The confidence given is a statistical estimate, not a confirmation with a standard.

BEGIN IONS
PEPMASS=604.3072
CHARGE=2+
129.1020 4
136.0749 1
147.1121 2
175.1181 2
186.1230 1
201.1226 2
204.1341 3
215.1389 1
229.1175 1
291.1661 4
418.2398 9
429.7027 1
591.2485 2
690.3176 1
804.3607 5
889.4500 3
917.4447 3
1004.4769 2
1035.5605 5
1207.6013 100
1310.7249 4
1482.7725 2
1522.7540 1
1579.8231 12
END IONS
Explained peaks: 147.11 y1, 204.13 y2, 291.17 y3, 1035.56 y9, 591.25 b4, 690.32 b5, 804.36 b6, 917.44 b7, 1004.48 b8, 129.10 y1-18, 186.12 y2-18, 889.45 a7, 1207.60 p
ID: D(cam)RFDVNISGK (leaning, 65%); else (cam)-DRFDVNISGK (doubtful, 15%); else DRFD(cam)VNISGK (doubtful, 10%)
These differ only in where the modification sits.
Measured neutral mass: 1206.600 Da

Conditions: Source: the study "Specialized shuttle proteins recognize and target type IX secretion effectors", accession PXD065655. The sample analysed here came from Flavobacterium johnsoniae. Recorded for this sample: strain: CJ1827 (streptomycin-resistant derivative of ATCC 17061); material: cell lysate; medium: Casitone Yeast Extract (CYE); extract: anti-GFP co-immunoprecipitation after DSSO cross-linking. Digestion enzyme: trypsin. Instrument of acquisition: Q Exactive Plus. The peak lists were processed by MaxQuant, which moves fragments of known charge to their 1+ m/z.